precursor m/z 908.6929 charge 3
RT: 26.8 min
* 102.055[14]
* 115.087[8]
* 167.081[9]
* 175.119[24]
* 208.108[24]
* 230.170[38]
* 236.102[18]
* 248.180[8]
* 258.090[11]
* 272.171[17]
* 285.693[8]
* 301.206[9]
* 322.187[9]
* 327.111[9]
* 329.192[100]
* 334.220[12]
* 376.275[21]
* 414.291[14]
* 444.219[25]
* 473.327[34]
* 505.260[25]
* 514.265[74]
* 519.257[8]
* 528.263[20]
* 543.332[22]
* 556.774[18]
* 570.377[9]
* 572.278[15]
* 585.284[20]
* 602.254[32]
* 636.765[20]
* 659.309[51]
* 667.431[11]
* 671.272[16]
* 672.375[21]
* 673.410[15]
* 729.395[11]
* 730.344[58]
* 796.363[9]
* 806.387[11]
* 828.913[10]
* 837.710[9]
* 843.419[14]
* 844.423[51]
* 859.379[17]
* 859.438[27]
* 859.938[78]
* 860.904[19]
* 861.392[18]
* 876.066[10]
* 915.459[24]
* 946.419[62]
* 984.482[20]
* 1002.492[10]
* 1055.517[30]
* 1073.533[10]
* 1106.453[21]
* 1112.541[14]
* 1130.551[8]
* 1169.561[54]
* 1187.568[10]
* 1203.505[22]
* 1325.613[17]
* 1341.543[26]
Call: [TMT6plex]-ALEEGDASAGGS[Phospho]S[Phospho]PC[Carbamidomethyl]SEASQDGPR - 0.85 / [TMT6plex]-ALEEGDAS[Phospho]AGGSS[Phospho]PC[Carbamidomethyl]SEASQDGPR - 0.10
Calculated monoisotopic mass: 2723.0622 Da; Error: -2.0 ppm; Intensity explained: 56%; Bond coverage: 21 of 23; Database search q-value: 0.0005; Observed mass: 2723.057 Da; Residues the ladder does not order: S16-E17
Peak labels (best match):
m/z 175.119: y1
m/z 272.171: y2
m/z 329.192: y3
m/z 444.219: y4
m/z 572.278: y5
m/z 659.309: y6
m/z 730.344: y7
m/z 946.419: y9
m/z 1106.453: y10
m/z 1203.505: y11
m/z 602.254: y11(2+)
m/z 301.206: b1
m/z 414.291: b2
m/z 543.332: b3
m/z 672.375: b4
m/z 729.395: b5
m/z 844.423: b6
m/z 915.459: b7
m/z 1002.492: b8
m/z 1073.533: b9
m/z 1130.551: b10
m/z 1187.568: b11
m/z 636.765: y12-98(2+)
m/z 984.482: b8-18
m/z 1055.517: b9-18
m/z 1112.541: b10-18
m/z 1169.561: b11-18
m/z 258.090: PC[Carbamidomethyl] internal
m/z 102.055: Imm-E
m/z 230.170: whole tag

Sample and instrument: Derived from Danio rerio. The protease here was trypsin. Acquisition details: instrument Q Exactive Plus, fragmentation HCD.